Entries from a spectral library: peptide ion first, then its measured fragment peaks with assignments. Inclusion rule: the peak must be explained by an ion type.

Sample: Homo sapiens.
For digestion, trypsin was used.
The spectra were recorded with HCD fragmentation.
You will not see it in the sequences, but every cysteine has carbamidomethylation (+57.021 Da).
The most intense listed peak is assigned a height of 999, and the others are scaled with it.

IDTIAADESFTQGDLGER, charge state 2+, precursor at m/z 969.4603
215.14	133	int. TI
217.08	124	int. DT
229.12	239	b2
286.14	64	int. GDL
286.17	65	int. TIA
300.15	62	int. LGE
312.16	552	b3-H2O
330.17	723	b3
361.18	179	y3
401.20	375	int. DTIA
425.24	156	b4-H2O
474.26	412	y4
496.28	86	b5-H2O
514.29	54	b5
646.31	300	y6
774.37	183	y7
875.42	503	y8
1022.49	378	y9
1109.53	751	y10
1220.56	93	y11-H2O
1238.57	489	y11
1336.58	66	y12-NH3
1353.59	824	y12
1407.62	74	y13-NH3
1424.63	938	y13
1477.65	74	y14-H2O
1495.67	999	y14
1608.73	94	y15
Assignment confidence: very high

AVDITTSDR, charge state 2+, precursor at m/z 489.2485
286.14	321	b3
377.17	65	y3
478.23	171	y4
579.28	532	y5
692.36	277	y6
807.38	999	y7
Assignment confidence: very high